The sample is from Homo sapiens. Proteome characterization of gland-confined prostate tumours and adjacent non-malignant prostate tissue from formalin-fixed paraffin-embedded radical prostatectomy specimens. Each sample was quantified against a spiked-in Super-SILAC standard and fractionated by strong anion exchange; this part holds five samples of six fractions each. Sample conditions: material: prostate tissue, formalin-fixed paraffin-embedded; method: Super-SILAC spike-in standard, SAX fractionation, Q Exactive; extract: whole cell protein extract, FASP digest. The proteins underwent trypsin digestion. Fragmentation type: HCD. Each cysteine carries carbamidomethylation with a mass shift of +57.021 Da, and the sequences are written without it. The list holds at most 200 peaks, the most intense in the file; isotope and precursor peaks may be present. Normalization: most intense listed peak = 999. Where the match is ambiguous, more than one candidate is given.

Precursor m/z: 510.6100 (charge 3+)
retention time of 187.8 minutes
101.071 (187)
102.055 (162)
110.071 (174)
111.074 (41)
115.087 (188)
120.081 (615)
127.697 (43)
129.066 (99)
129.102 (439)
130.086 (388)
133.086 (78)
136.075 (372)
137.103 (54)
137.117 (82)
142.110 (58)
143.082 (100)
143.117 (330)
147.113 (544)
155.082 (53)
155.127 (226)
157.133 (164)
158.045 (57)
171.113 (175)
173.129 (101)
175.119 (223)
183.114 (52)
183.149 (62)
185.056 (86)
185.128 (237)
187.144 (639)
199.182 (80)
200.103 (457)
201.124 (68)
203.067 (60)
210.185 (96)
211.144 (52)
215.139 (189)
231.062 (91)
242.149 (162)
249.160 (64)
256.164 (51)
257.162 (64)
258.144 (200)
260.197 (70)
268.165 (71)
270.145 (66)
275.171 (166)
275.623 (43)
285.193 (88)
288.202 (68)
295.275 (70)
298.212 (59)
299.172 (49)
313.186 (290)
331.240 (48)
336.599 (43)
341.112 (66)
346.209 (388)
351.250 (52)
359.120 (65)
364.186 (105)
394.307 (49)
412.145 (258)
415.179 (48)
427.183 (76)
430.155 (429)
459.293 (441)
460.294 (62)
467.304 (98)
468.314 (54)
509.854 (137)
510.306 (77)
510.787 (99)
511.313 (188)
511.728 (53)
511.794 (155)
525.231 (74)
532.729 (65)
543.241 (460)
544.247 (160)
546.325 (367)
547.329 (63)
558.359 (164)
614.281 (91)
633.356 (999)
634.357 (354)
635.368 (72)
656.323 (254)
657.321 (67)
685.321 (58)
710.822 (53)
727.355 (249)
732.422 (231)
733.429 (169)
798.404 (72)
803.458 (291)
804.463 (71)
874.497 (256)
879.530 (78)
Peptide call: N(+0.98)DGAAILAAVSSIAQK - firm, 99%
Mods: deamidation on N1
Chemical formula: C65H112N18O24
Precursor error: -1.0 ppm
Source protein: NADH-ubiquinone oxidoreductase 75 kDa subunit, mitochondrial (NDUFS1, P28331)
Position in protein: 484-499
Measured neutral mass: 1528.808 Da
Annotated peaks:
m/z 633.356: y6
m/z 147.113: y1
m/z 543.241: b6
m/z 200.103: int AQ
m/z 459.293: y4
m/z 129.102: y1-H2O
m/z 430.155: b5
m/z 346.209: y3
m/z 130.086: y1-NH3
m/z 546.325: y5
m/z 634.357: y6 M+1
m/z 143.117: int AV-CO
m/z 803.458: y8
m/z 313.186: int IAQ
m/z 412.145: b5-H2O
m/z 874.497: y9
m/z 656.323: b7
m/z 727.355: b8
m/z 185.128: int AI
m/z 732.422: y7
m/z 258.144: y2-NH3
m/z 115.087: int AA-CO
m/z 101.071: Imm-Q
m/z 171.113: int AV
m/z 733.429: y7 M+1
m/z 275.171: y2
m/z 157.133: int AI-CO
m/z 242.149: int AAV
m/z 544.247: b6 M+1
m/z 173.129: int SI-CO
m/z 143.082: int AA
m/z 129.066: int GA
m/z 231.062: b2
m/z 525.231: b6-H2O
m/z 798.404: b9
m/z 804.463: y8 M+1
m/z 201.124: int SI
m/z 657.321: b7 M+1
m/z 341.112: b4-H2O
m/z 359.120: b4
m/z 257.162: y2-H2O
m/z 547.329: y5 M+1
m/z 460.294: y4 M+1
m/z 203.067: a2
m/z 298.212: int AIL
m/z 183.114: int SI-H2O
m/z 256.164: int AAI